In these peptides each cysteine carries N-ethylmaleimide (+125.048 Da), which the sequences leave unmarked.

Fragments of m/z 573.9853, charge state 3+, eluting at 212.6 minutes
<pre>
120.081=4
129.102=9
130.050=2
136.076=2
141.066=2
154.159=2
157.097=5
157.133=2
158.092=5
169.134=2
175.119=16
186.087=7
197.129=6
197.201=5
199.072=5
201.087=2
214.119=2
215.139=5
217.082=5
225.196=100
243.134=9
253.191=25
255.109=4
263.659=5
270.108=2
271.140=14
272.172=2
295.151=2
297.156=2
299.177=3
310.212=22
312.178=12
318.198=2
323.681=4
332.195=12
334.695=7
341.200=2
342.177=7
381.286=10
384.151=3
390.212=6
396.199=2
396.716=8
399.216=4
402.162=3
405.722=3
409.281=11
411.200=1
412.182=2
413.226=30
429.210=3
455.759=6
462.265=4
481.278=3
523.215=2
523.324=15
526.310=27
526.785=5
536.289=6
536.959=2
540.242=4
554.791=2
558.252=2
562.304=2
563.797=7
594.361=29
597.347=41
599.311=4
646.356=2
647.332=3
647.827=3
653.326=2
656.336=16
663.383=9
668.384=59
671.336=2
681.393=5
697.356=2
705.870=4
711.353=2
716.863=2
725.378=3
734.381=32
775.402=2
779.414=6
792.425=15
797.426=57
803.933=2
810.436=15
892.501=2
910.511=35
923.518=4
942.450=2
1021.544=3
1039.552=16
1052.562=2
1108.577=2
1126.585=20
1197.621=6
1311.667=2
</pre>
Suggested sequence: (+26)-LLGVNASELEAALTHR
Posterior probability: 80%
Alternatives: another sequence or form (prob. 20%)
Peak assignments: 129.102 [int(GV-CO)] | 157.097 [int(GV)] | 158.092 [y_1-NH3] | 175.119 [y_1] | 186.087 [int(NA)] | 197.129 [int(LT-H2O)] | 199.072 [int(SE-H2O)] | 201.087 [int(EA)] | 214.119 [int(VN)] | 215.139 [int(LT)] | 217.082 [int(SE)] | 225.196 [a_2] | 243.134 [int(EL)] | 253.191 [b_2] | 263.659 [y_4(2+)] | 271.140 [int(GVN)] | 295.151 [y_2-NH3] | 299.177 [y_5(2+)] | 310.212 [b_3] | 312.178 [y_2] | 334.695 [y_6(2+)] | 342.177 [int(GVNA)] | 381.286 [a_4] | 390.212 [y_7-H2O(2+)] | 396.199 [y_3-NH3] | 399.216 [y_7(2+)] | 402.162 [int(NASE)] | 409.281 [b_4] | 413.226 [y_3] | 455.759 [y_8(2+)] | 523.324 [b_5] | 526.310 [y_4] | 554.791 [y_10-H2O(2+)] | 563.797 [y_10(2+)] | 594.361 [b_6] | 597.347 [y_5] | 599.311 [y_11(2+)] | 647.332 [y_12-H2O(2+)] | 647.827 [y_12-NH3(2+)] | 656.336 [y_12(2+)] | 663.383 [b_7-H2O] | 668.384 [y_6] | 681.393 [b_7] | 697.356 [y_13-NH3(2+)] | 705.870 [y_13(2+)] | 725.378 [y_14-H2O(2+)] | 734.381 [y_14(2+)] | 779.414 [y_7-H2O] | 792.425 [b_8-H2O] | 797.426 [y_7] | 810.436 [b_8] | 892.501 [y_8-H2O] | 910.511 [y_8] | 923.518 [b_9] | 1021.544 [y_9-H2O] | 1039.552 [y_9] | 1052.562 [b_10] | 1108.577 [y_10-H2O] | 1126.585 [y_10] | 1197.621 [y_11] | 1311.667 [y_12]

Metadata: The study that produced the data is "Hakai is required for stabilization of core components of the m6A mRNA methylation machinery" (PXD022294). Sampled organism(s): Drosophila melanogaster. Experimental condition: strain: S2R+; material: cells; genotype: control knockdown (lacZ dsRNA). Peptides were produced with trypsin as the protease. MS/MS on Q Exactive Plus, fragmentation by HCD.